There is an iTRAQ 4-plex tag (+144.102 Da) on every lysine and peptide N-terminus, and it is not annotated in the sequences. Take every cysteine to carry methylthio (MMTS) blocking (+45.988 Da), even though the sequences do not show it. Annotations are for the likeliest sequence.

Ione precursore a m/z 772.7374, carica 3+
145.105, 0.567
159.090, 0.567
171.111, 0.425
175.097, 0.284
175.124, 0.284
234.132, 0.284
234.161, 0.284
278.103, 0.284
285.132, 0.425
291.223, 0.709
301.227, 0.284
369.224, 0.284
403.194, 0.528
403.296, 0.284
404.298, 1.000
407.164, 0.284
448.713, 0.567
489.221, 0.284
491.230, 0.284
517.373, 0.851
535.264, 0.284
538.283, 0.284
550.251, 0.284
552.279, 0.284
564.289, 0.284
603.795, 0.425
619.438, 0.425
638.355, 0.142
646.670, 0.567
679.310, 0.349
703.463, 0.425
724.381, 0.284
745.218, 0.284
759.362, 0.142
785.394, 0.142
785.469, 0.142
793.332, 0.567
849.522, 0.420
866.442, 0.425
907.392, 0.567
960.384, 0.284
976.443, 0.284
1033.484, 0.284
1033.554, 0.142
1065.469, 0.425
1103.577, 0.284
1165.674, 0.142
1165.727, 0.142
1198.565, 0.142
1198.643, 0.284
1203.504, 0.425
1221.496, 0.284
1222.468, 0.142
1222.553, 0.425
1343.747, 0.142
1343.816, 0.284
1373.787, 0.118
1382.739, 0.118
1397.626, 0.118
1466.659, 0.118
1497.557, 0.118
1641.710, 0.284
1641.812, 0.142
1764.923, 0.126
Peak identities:
- 159.090: W immonium
- 403.194: b2
- 404.298: y2
- 517.373: y3
- 679.310: b4
- 703.463: y4
- 907.392: b6
- 1065.469: b8
- 1221.496: b10-H2O
- 1466.659: b12
Putative IDs:
1. EEFENNSASSQVFWLLK | 0.99
Modified residues: only the fixed ones
Formula: C100[13C]6H158N24[15N]2O32
Precursor mass error: +9.8 ppm
Matched intensity: 25%
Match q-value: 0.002
Protein: peptidylprolyl isomerase (COLO4_28942, A0A1R3HHB0)
Protein positions: 319-335
Organism: Corchorus olitorius
Order taken from the database: E1-E2, F3-E4, S7-A8, S9-V12, L16-K17

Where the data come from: Taxonomy: Corchorus olitorius. Recorded for this sample: run type: fraction series; material: seedling extracellular matrix; extract: CaCl2-extracted cell wall proteins; itraq mix: uninfected control (114), Macrophomina phaseolina infected 24 h (115), 48 h (116), 96 h (117); fraction: SCX fraction 1. Protease: trypsin. Instrument | TripleTOF 6600.